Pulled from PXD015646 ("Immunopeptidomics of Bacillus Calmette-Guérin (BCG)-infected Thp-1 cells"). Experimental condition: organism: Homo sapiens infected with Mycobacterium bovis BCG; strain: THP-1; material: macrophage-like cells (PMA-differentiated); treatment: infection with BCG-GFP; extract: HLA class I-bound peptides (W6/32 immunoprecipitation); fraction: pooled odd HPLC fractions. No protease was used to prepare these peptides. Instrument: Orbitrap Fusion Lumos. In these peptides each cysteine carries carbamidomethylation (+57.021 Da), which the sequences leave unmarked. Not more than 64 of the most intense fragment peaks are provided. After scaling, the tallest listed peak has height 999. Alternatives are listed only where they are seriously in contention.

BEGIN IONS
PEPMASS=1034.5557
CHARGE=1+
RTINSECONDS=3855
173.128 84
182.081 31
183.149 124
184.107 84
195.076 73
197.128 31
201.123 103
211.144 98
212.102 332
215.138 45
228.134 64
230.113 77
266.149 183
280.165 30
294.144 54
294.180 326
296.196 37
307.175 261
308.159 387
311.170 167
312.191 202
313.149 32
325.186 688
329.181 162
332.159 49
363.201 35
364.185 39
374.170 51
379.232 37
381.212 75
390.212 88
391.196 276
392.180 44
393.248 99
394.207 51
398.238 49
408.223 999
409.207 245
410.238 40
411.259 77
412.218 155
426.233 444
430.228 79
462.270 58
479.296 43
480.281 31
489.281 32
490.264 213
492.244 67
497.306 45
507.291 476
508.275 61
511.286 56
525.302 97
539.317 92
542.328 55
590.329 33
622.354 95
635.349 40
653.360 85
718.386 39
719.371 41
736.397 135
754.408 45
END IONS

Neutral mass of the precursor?
M = (m/z − 1.00728) × 1 = 1033.548 Da.

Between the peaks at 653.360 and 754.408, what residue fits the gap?
The distance between the peaks is 101.048, which fits the residue mass of threonine (T), 101.048.

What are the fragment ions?
TV-CO internal 173.128, y1 182.081, PI-CO internal 183.149, a2 184.107, IT-H2O internal 197.128, TV internal 201.123, PI internal 211.144, b2 212.102, IT internal 215.138, VQ internal 228.134, QT internal 230.113, PIT-H2O internal 294.180, TVQ-H2O internal 311.170, PIT internal 312.191, b3 325.186, TVQ internal 329.181, y3-H2O 364.185, a4 398.238, b4-H2O 408.223, b4-NH3 409.207, PITV internal 411.259, b4 426.233, TVQT internal 430.228, y4-H2O 492.244, a5 497.306, b5-H2O 507.291, b5-NH3 508.275, b5 525.302, PITVQ internal 539.317, b6-H2O 635.349, b6 653.360, b7-H2O 736.397, b7 754.408

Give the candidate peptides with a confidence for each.
NPITVQTVY, probability 0.99

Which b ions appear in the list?
b2, b3, b4, b5, b6 and b7.